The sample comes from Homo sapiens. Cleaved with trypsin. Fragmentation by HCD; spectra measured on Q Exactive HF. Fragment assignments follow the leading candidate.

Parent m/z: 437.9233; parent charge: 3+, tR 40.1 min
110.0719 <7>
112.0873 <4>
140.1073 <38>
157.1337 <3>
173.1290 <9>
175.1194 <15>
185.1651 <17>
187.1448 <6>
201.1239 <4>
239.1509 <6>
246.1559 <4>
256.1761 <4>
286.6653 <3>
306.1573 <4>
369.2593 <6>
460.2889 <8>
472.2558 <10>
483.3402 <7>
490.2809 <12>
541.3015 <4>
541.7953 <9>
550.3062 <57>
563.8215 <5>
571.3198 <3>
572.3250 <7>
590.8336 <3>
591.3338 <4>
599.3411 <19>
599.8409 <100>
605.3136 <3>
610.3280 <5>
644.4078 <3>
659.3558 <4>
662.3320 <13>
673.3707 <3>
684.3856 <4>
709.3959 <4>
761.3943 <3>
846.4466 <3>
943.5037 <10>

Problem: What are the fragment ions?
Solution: 175.1194 y1, 306.1573 y2, 490.2809 y3, 605.3136 y4, 662.3320 y5, 846.4466 y6, 943.5037 y7, 472.2558 y7^2+, 550.3062 y8^2+, 599.8409 y9^2+, 369.2593 b3, 541.3015 y8-H2O^2+, 541.7953 y8-NH3^2+, 590.8336 y9-H2O^2+, 591.3338 y9-NH3^2+, 185.1651 a2, 256.1761 internal VR, 112.0873 immonium R-NH3

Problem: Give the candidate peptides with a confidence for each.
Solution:
1. LVRPK(prop)GDK(prop)MR, probability 0.90

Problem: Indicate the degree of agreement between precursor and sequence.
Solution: The calculated m/z is 437.9237, so the error is -0.9 ppm.